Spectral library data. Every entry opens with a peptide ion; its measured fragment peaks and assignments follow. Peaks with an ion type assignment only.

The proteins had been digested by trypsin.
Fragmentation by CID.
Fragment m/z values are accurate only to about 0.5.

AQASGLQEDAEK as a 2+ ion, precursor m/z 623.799
183.05 4 b2-NH3+
200.03 14 b2+
271.11 12 b3+
340.24 3 b4-H2O+
347.14 4 y3+
358.17 5 b4+
462.24 7 y4+
510.29 3 b6-H2O+
511.30 4 b6-NH3+
515.42 4 y10-H2O++
524.39 11 y10++
528.27 8 b6+
579.43 6 y11-H2O++
588.39 8 y11++
591.23 19 y5+
614.98 64 precursor-H2O++
639.41 3 b7-NH3+
656.24 4 b7+
719.35 26 y6+
720.46 6 y6+ M+1
785.44 5 b8+
832.38 11 y7+
833.41 5 y7+ M+1
889.42 35 y8+
890.46 11 y8+ M+1
900.46 5 b9+
971.46 3 b10+
976.49 53 y9+
977.50 19 y9+ M+1
1029.56 6 y10-H2O+
1047.52 100 y10+
1048.54 41 y10+ M+1
1100.37 9 b11+
1101.44 3 b11+ M+1
Probability correct: 0.99

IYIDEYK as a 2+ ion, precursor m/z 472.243
136.04 2 immonium Y
249.14 27 a2+
277.10 23 b2+
310.16 5 y2+
390.35 3 b3+
439.36 2 y3+
505.33 2 b4+
554.28 11 y4+
634.42 5 b5+
667.37 100 y5+
668.38 11 y5+ M+1
830.43 17 y6+
831.46 3 y6+ M+1
Probability correct: 0.99